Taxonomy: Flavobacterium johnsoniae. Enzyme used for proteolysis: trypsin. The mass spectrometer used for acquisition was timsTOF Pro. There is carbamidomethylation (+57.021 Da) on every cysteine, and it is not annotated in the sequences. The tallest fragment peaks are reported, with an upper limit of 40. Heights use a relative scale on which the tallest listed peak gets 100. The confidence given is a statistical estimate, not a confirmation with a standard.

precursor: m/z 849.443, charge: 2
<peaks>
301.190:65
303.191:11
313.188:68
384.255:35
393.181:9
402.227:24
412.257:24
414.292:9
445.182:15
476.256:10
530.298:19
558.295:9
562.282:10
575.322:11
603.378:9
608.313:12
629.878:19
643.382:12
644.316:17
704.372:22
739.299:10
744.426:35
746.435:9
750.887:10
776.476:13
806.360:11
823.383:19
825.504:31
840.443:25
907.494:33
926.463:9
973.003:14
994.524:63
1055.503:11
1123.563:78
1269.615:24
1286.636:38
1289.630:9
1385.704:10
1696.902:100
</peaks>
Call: VVNVYESYTLQTPGK (99%)
Molecular formula: C77H120N18O25 | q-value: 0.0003 | Peptide ends: one end was not made by the enzyme | Order not fixed by the main ion series: V1-N3, Q11-T12, P13-K15
Peak identities:
<peaks>
301.190:65 "y3"
303.191:11 "?"
313.188:68 "b3"
384.255:35 "?"
393.181:9 "?"
402.227:24 "?"
412.257:24 "b4"
414.292:9 "?"
445.182:15 "?"
476.256:10 "int(VNVY)"
530.298:19 "y5"
558.295:9 "b5-NH3"
562.282:10 "y10^2+"
575.322:11 "b5"
603.378:9 "?"
608.313:12 "?"
629.878:19 "?"
643.382:12 "y6"
644.316:17 "?"
704.372:22 "b6"
739.299:10 "?"
744.426:35 "y7"
746.435:9 "?"
750.887:10 "?"
776.476:13 "?"
806.360:11 "?"
823.383:19 "?"
825.504:31 "?"
840.443:25 "p-H2O^2+"
907.494:33 "y8"
926.463:9 "?"
973.003:14 "?"
994.524:63 "y9"
1055.503:11 "b9"
1123.563:78 "y10"
1269.615:24 "y11-NH3"
1286.636:38 "y11"
1289.630:9 "?"
1385.704:10 "y12"
1696.902:100 "?"
</peaks>